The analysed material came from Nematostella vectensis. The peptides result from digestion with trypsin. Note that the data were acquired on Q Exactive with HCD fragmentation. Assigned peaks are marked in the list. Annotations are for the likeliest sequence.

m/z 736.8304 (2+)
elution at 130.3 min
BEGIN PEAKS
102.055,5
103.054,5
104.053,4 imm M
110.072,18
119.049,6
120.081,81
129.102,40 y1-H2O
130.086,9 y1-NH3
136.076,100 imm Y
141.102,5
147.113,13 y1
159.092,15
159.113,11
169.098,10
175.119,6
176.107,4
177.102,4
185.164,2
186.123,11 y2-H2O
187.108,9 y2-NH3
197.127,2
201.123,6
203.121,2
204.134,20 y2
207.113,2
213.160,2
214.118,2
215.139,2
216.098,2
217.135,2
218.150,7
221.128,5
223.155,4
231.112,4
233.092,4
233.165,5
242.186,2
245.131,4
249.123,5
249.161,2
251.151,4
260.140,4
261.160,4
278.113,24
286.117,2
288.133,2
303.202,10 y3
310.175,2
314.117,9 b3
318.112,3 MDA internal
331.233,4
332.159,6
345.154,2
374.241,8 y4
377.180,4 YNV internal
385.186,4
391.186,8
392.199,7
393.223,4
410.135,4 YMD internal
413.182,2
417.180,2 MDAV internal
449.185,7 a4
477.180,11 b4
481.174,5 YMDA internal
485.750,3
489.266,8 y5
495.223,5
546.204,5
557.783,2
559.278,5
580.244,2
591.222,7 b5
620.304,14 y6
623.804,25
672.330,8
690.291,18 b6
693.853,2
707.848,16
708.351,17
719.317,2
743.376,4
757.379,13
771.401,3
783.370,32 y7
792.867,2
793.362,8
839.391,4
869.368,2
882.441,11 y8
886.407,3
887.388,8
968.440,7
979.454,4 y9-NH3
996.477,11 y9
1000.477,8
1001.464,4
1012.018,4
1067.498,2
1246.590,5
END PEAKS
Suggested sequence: C(+39.99)GLYNVYMDAVGK (prob. 70%) or another sequence or form (prob. 30%)
Observed mass: 1471.646 Da